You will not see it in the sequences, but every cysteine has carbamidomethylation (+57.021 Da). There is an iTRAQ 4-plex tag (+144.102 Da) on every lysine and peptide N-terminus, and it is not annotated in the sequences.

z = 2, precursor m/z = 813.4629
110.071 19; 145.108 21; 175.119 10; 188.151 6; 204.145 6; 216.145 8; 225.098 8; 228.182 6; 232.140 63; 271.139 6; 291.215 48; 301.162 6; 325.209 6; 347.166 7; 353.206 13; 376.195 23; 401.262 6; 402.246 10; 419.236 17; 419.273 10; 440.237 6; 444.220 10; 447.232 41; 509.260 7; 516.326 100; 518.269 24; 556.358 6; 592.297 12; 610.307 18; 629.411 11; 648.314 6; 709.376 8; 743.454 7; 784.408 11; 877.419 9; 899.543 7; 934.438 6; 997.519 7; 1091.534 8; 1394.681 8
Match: AHSSTVGVNLPQK (0.99)
Mods: only the fixed ones; Molecular formula: C65[13C]6H120N20[15N]2O21; Calculated monoisotopic mass: 1624.9140 Da; Precursor error: -1.7 ppm; Bond coverage: 10 of 12; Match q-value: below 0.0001; Protein match: Phosphoglycerate kinase 2 (Pgk2, P09041); Species: Mus musculus; Order not shown by the fragments: S4-V6
Labelled peaks:
110.071 19 <Imm-H>; 145.108 21 <cleaved tag>; 175.119 10 <n/a>; 188.151 6 <a1>; 204.145 6 <n/a>; 216.145 8 <b1>; 225.098 8 <HS internal>; 228.182 6 <n/a>; 232.140 63 <n/a>; 271.139 6 <GVN internal>; 291.215 48 <y1>; 301.162 6 <n/a>; 325.209 6 <a2>; 347.166 7 <n/a>; 353.206 13 <b2>; 376.195 23 <n/a>; 401.262 6 <y2-H2O>; 402.246 10 <y2-NH3>; 419.236 17 <n/a>; 419.273 10 <y2>; 440.237 6 <b3>; 444.220 10 <n/a>; 447.232 41 <n/a>; 509.260 7 <b4-H2O>; 516.326 100 <y3>; 518.269 24 <n/a>; 556.358 6 <n/a>; 592.297 12 <n/a>; 610.307 18 <b5-H2O>; 629.411 11 <y4>; 648.314 6 <n/a>; 709.376 8 <b6-H2O>; 743.454 7 <y5>; 784.408 11 <b7>; 877.419 9 <n/a>; 899.543 7 <y7>; 934.438 6 <n/a>; 997.519 7 <b9>; 1091.534 8 <n/a>; 1394.681 8 <n/a>

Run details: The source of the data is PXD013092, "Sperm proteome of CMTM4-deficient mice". This sample is of Mus musculus origin. Recorded for this sample: material: sperm; itraq mix: Cmtm4 knockout and wild type. The peptides result from digestion with trypsin. Analysis was carried out on Q Exactive.